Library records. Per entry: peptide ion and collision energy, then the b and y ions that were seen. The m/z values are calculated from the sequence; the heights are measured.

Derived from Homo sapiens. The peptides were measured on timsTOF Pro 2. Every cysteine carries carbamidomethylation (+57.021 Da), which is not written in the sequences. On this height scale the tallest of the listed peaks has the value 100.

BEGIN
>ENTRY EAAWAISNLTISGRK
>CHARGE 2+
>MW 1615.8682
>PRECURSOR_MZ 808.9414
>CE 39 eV
272.124 -> 60 (b3)
303.214 -> 37 (y2)
447.267 -> 70 (y4)
458.203 -> 18 (b4)
529.241 -> 82 (b5)
560.352 -> 78 (y5)
642.325 -> 31 (b6)
661.399 -> 70 (y6)
729.357 -> 40 (b7)
774.483 -> 32 (y7)
843.400 -> 41 (b8)
888.526 -> 47 (y8)
956.484 -> 46 (b9)
975.558 -> 98 (y9)
1057.531 -> 42 (b10)
1088.642 -> 100 (y10)
1159.679 -> 75 (y11)
1170.615 -> 29 (b11)
1314.669 -> 32 (b13)
1345.759 -> 34 (y12)
END

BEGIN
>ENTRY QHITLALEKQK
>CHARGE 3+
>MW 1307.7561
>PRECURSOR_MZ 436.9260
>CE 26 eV
275.171 -> 100 (y2)
379.209 -> 56 (b3)
403.266 -> 43 (y3)
480.257 -> 51 (b4)
522.327 -> 63 (y9++)
532.309 -> 26 (y4)
593.341 -> 31 (b5)
645.393 -> 47 (y5)
664.378 -> 17 (b6)
716.430 -> 31 (y6)
829.514 -> 33 (y7)
1043.646 -> 25 (y9)
END

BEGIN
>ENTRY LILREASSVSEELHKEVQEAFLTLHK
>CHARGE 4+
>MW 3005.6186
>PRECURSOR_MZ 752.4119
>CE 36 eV
284.172 -> 56 (y2)
379.732 -> 63 (y6++)
397.256 -> 25 (y3)
415.250 -> 50 (y7++)
498.303 -> 64 (y4)
543.801 -> 47 (y9++)
611.388 -> 80 (y5)
625.403 -> 46 (b5)
657.849 -> 52 (b12++)
657.856 -> 48 (y11++)
714.391 -> 34 (b13++)
721.904 -> 44 (y12++)
758.456 -> 41 (y6)
782.920 -> 47 (b14++)
783.472 -> 49 (b7)
790.433 -> 68 (y13++)
829.493 -> 57 (y7)
846.975 -> 41 (y14++)
870.504 -> 100 (b8)
911.489 -> 42 (b16++)
911.497 -> 60 (y15++)
958.536 -> 37 (y8)
961.023 -> 24 (b17++)
969.573 -> 47 (b9)
976.018 -> 38 (y16++)
1019.534 -> 64 (y17++)
1069.068 -> 37 (y18++)
1086.594 -> 40 (y9)
1089.574 -> 40 (b19++)
1112.584 -> 58 (y19++)
1125.092 -> 22 (b20++)
1156.100 -> 31 (y20++)
1185.647 -> 19 (b11)
1185.663 -> 14 (y10)
1314.690 -> 29 (b12)
1314.705 -> 28 (y11)
1427.774 -> 15 (b13)
END

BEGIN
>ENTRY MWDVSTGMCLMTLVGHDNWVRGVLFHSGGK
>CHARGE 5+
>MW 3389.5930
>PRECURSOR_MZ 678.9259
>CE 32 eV
318.127 -> 100 (b2)
348.188 -> 3 (y4)
433.154 -> 42 (b3)
485.247 -> 21 (y5)
532.222 -> 29 (b4)
619.254 -> 21 (b5)
632.315 -> 39 (y6)
720.302 -> 36 (b6)
728.894 -> 31 (y13++)
745.399 -> 31 (y7)
777.324 -> 77 (b7)
786.408 -> 30 (y14++)
854.937 -> 34 (y15++)
883.448 -> 59 (y16++)
901.489 -> 30 (y9)
908.364 -> 5 (b8)
910.404 -> 28 (b16++)
932.982 -> 31 (y17++)
989.524 -> 20 (y18++)
1040.048 -> 39 (y19++)
1105.568 -> 25 (y20++)
1162.110 -> 43 (y21++)
1181.479 -> 12 (b10)
1242.125 -> 40 (y22++)
1336.156 -> 34 (y24++)
END

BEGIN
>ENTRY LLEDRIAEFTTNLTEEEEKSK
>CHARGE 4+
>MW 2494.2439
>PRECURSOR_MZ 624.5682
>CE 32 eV
234.145 -> 21 (y2)
314.177 -> 27 (b5++)
356.218 -> 30 (b3)
362.240 -> 22 (y3)
406.237 -> 13 (b7++)
439.709 -> 37 (y7++)
470.759 -> 34 (b8++)
490.233 -> 28 (y8++)
491.282 -> 50 (y4)
546.775 -> 31 (y9++)
594.817 -> 34 (b10++)
603.796 -> 40 (y10++)
620.325 -> 21 (y5)
627.346 -> 45 (b5)
645.340 -> 20 (b11++)
654.320 -> 58 (y11++)
702.362 -> 30 (b12++)
704.844 -> 24 (y12++)
740.430 -> 11 (b6)
749.368 -> 70 (y6)
758.904 -> 28 (b13++)
778.378 -> 32 (y13++)
809.428 -> 26 (b14++)
811.467 -> 17 (b7)
842.899 -> 34 (y14++)
878.410 -> 100 (y7)
878.418 -> 97 (y15++)
940.510 -> 21 (b8)
979.458 -> 52 (y8)
1087.578 -> 30 (b9)
1092.542 -> 35 (y9)
1188.626 -> 22 (b10)
1206.585 -> 18 (y10)
1289.674 -> 18 (b11)
1307.633 -> 24 (y11)
1403.717 -> 17 (b12)
1408.680 -> 18 (y12)
1516.801 -> 12 (b13)
END

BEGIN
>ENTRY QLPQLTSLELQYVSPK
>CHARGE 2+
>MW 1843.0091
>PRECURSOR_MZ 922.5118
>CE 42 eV
244.166 -> 73 (y2)
331.198 -> 100 (y3)
339.203 -> 99 (b3)
430.266 -> 66 (y4)
580.345 -> 61 (b5)
593.329 -> 57 (y5)
834.472 -> 38 (y7)
963.515 -> 34 (y8)
1076.599 -> 7 (y9)
1123.636 -> 91 (b10)
1163.631 -> 53 (y10)
1251.694 -> 35 (b11)
1264.678 -> 39 (y11)
1377.762 -> 37 (y12)
1602.874 -> 33 (y14)
END

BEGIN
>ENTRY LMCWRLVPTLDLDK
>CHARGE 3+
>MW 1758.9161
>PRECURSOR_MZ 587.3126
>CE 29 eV
374.175 -> 23 (b5++)
375.224 -> 83 (y3)
401.221 -> 89 (y7++)
405.162 -> 38 (b3)
430.717 -> 99 (b6++)
585.348 -> 79 (y10++)
603.335 -> 41 (y5)
704.383 -> 57 (y6)
747.343 -> 63 (b5)
758.403 -> 60 (y12++)
801.435 -> 58 (y7)
823.923 -> 100 (y13++)
860.427 -> 77 (b6)
900.504 -> 45 (y8)
959.495 -> 53 (b7)
END

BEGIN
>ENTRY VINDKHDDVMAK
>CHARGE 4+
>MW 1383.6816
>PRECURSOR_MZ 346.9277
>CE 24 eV
218.150 -> 89 (y2)
349.190 -> 57 (y3)
408.189 -> 100 (y7++)
448.259 -> 22 (y4)
678.313 -> 38 (y6)
815.372 -> 58 (y7)
937.437 -> 40 (b8)
943.467 -> 55 (y8)
END

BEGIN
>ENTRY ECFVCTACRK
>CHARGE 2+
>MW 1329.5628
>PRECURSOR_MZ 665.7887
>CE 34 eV
303.214 -> 45 (y2)
437.149 -> 100 (b3)
463.245 -> 72 (y3)
536.217 -> 51 (b4)
635.329 -> 48 (y5)
795.360 -> 94 (y6)
894.428 -> 8 (y7)
1041.497 -> 66 (y8)
END

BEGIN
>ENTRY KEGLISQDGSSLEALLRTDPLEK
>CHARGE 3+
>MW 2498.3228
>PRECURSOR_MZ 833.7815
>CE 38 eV
486.292 -> 67 (y4)
541.334 -> 19 (b5)
672.836 -> 70 (b13++)
814.946 -> 53 (y15++)
821.438 -> 4 (b16++)
871.452 -> 30 (b8)
971.552 -> 29 (y8)
980.005 -> 54 (y18++)
1007.526 -> 100 (b19++)
1112.595 -> 11 (b21++)
1121.600 -> 67 (y21++)
1177.116 -> 79 (b22++)
1186.121 -> 38 (y22++)
1284.716 -> 29 (y11)
END

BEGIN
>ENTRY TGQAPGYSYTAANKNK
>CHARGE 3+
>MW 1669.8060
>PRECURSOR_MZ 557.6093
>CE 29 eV
287.135 -> 46 (b3)
389.251 -> 70 (y3)
503.294 -> 53 (y4)
574.331 -> 39 (y5)
580.291 -> 36 (y10++)
608.801 -> 60 (y11++)
645.368 -> 53 (y6)
657.328 -> 100 (y12++)
675.310 -> 44 (b7)
692.846 -> 49 (y13++)
746.416 -> 39 (y7)
756.876 -> 43 (y14++)
762.342 -> 34 (b8)
785.386 -> 47 (y15++)
909.479 -> 49 (y8)
996.511 -> 31 (y9)
1159.574 -> 49 (y10)
1216.596 -> 11 (y11)
1313.648 -> 43 (y12)
END

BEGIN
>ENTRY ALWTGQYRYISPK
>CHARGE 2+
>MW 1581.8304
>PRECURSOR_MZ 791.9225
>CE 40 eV
244.166 -> 66 (y2)
331.198 -> 76 (y3)
371.208 -> 60 (b3)
444.282 -> 71 (y4)
472.255 -> 84 (b4)
607.345 -> 62 (y5)
657.336 -> 64 (b6)
1054.568 -> 33 (y8)
1111.589 -> 71 (y9)
1212.637 -> 76 (y10)
1252.647 -> 10 (b10)
1339.679 -> 100 (b11)
1398.716 -> 34 (y11)
END